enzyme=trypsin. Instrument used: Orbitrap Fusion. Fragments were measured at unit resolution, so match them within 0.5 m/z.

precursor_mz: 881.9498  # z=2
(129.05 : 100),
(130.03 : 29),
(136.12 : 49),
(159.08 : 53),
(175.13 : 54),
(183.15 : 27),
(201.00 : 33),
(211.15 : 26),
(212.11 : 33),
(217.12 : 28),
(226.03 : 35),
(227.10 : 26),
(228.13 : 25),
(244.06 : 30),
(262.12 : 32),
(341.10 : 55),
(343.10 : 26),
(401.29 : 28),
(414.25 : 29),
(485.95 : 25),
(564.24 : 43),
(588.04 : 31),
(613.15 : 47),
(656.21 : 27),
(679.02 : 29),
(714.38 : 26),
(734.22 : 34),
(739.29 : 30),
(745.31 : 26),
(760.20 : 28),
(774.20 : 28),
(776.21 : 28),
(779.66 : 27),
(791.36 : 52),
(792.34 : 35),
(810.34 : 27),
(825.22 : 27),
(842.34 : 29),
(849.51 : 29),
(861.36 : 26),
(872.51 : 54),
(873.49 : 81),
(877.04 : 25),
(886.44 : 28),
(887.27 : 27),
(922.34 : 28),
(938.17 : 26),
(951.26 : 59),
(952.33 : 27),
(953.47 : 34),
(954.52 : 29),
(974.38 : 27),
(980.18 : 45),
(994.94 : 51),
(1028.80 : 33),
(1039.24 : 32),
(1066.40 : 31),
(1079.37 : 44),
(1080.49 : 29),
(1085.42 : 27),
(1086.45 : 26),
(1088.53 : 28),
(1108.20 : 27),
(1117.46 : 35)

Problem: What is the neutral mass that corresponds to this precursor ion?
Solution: Take the m/z, subtract 1.00728, multiply what remains by 2, and you get 1761.885 Da.

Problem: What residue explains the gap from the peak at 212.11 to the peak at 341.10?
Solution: The difference is 128.99, which corresponds to glutamate (E), residue mass 129.04.

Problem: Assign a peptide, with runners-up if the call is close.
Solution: NPEISHMLNNPDLLR (prob. 0.99)

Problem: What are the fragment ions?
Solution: y(1) = 175.13 | y(3) = 401.29 | y(5) = 613.15 | y(9) = 1085.42 | y(14)(2+) = 825.22 | b(2) = 212.11 | b(3) = 341.10 | b(8) = 922.34 | b(7)-H2O = 791.36